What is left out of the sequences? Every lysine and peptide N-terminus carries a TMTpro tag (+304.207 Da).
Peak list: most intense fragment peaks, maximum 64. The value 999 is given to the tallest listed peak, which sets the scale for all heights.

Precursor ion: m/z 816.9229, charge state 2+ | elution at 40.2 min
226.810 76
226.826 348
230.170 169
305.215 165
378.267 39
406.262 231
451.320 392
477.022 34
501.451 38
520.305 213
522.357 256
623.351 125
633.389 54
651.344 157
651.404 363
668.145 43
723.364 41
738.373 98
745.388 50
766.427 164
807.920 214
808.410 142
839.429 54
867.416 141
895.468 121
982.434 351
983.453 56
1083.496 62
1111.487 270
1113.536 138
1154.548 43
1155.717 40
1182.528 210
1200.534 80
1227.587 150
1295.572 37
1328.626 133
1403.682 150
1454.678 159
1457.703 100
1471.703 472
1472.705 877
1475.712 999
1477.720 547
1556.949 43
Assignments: 451.32 = y1; 651.40 = y3; 982.43 = b6; 1111.49 = b7; 522.36 = y2; 406.26 = b1; 807.92 = precursor-H2O++; 520.31 = b2; 1182.53 = b8; 305.22 = intact tag; 766.43 = y4; 651.34 = b3; 1227.59 = y8; 808.41 = precursor-NH3++; 867.42 = b5; 1113.54 = y7; 623.35 = a3; 895.47 = y5; 738.37 = b4; 1083.50 = a7; 839.43 = a5; 633.39 = y3-H2O; 378.27 = a1
Proposed peptides:
1. TNMSEDEAK [almost certain]
Mods: only the fixed ones | Molecular formula: C55[13C]14H115N13[15N]4O25S | Theoretical neutral mass: 1631.8322 Da | Precursor error: -0.6 ppm | Bonds covered: 8 of 8 | Organism: Bdellovibrio bacteriovorus | Residues the ladder does not order: none

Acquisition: Organism: Bdellovibrio bacteriovorus HD100. Recorded for this sample: strain: HD100 and K-12 MG1655; material: cell pellet; genotype: wild type; medium: Ca/HEPES buffer. Protein cleavage by trypsin. The instrument in this experiment was Orbitrap Fusion Lumos.